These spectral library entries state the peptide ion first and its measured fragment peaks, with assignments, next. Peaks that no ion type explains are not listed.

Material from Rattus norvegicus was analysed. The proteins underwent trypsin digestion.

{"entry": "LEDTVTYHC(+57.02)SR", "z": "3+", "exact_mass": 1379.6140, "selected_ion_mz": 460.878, "ions": [[102.055,31,"immonium E"],[110.071,43,"immonium H"],[136.076,20,"immonium Y"],[173.128,43,"internal TV-CO"],[175.119,21,"y1"],[183.112,4,"internal TV-H2O"],[189.087,28,"internal DT-CO"],[199.071,24,"internal DT-H2O"],[201.123,20,"internal TV"],[215.139,79,"a2"],[217.082,40,"internal DT"],[227.066,14,"internal ED-H2O"],[243.133,14,"b2"],[245.077,23,"internal ED"],[262.150,17,"y2"],[280.123,39,"y4 2+"],[298.096,14,"internal HC(+57.02)"],[301.129,8,"internal YH"],[328.113,19,"internal EDT-H2O"],[346.124,14,"internal EDT"],[361.655,8,"y5 2+"],[402.176,12,"internal TYH"],[412.179,19,"y6 2+"],[417.197,7,"internal DTVT"],[422.181,45,"y3"],[542.213,11,"y4-NH3"],[559.240,72,"y4"],[722.301,52,"y5"],[823.350,100,"y6"],[922.417,18,"y7"]]}
ID confidence: 99%